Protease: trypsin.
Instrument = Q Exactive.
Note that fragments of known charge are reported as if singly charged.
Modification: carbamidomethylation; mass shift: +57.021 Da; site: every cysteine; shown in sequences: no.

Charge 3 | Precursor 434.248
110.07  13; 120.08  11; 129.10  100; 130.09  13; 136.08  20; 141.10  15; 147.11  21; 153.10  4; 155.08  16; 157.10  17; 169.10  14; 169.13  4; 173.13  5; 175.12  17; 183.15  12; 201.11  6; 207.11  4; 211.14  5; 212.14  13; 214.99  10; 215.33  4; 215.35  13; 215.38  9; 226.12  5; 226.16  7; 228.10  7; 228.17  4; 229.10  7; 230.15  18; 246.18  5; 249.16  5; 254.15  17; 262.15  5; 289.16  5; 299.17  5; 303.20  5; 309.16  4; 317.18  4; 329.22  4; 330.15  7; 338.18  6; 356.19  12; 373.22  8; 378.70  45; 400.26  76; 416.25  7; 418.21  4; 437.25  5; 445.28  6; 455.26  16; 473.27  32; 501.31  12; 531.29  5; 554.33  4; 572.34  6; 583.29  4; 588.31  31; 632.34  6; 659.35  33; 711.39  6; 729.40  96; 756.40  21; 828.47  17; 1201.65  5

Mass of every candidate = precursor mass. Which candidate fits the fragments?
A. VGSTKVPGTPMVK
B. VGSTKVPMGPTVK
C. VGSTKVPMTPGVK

Answer: C

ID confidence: 0.99
Fragment annotation:
| m/z | ion |
|---|---|
| 147.11 | y1 |
| 246.18 | y2 |
| 303.20 | y3 |
| 400.26 | y4 |
| 501.31 | y5 |
| 632.34 | y6 |
| 729.40 | y7 |
| 828.47 | y8 |
| 1201.65 | y12 |
| 157.10 | b2 |
| 473.27 | b5 |
| 572.34 | b6 |
| 130.09 | y1-NH3 |
| 228.17 | y2-H2O |
| 711.39 | y7-H2O |
| 356.19 | y7-H2O^2+ |
| 226.12 | b3-H2O |
| 455.26 | b5-H2O |
| 554.33 | b6-H2O |
| 129.10 | a2 |
| 445.28 | a5 |
| 155.08 | int PG |
| 201.11 | int PM-CO |
| 212.14 | int TK-H2O |
| 229.10 | int PM |
| 230.15 | int TK |
| 254.15 | int PGV |
| 299.17 | int STK-H2O |
| 317.18 | int STK |
| 329.22 | int TKV |
| 330.15 | int PMT |
| 416.25 | int STKV |
| 583.29 | int PMTPGV |